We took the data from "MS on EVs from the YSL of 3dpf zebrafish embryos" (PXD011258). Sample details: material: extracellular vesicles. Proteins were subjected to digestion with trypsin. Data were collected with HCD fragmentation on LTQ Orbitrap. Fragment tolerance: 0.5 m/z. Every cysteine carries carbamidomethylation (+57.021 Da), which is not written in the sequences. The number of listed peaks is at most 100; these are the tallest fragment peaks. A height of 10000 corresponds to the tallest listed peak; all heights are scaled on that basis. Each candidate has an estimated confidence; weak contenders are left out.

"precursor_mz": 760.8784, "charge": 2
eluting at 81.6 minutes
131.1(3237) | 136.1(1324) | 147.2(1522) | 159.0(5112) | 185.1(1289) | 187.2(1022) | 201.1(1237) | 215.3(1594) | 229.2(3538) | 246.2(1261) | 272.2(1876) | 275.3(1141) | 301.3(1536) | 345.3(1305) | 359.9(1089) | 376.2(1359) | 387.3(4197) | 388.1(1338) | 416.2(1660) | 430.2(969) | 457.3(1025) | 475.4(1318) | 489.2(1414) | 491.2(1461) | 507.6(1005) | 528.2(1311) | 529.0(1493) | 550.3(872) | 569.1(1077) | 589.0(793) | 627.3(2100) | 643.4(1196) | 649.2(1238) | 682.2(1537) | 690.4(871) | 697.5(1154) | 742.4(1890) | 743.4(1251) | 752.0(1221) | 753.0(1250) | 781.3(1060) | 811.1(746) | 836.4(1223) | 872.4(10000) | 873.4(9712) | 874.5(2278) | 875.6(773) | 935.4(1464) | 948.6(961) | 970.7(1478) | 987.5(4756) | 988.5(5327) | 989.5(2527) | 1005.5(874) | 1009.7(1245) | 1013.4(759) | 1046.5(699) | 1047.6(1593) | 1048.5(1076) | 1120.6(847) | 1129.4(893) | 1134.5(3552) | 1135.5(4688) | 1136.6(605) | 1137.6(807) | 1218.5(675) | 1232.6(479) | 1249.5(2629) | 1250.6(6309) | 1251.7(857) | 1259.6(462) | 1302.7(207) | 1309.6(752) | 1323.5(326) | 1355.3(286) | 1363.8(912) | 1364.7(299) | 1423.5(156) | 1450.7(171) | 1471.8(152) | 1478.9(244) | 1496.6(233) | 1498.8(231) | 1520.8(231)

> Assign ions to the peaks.
147.2	y1
246.2	y2
345.3	y3
416.2	y4
872.4	y8
987.5	y9
1134.5	y10
1249.5	y11
682.2	y12++
159.0	b2
272.2	b3
387.3	b4
649.2	b6
229.2	y2-NH3
528.2	y5-NH3
1232.6	y11-NH3
131.1	a2
752.0	precursor-H2O++
388.1	b4 iso1

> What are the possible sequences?
SALDFDPTEEAVVK (confident)

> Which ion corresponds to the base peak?
That's y8 at m/z 872.4, in other words the last 8 residues (PTEEAVVK), charge 1+.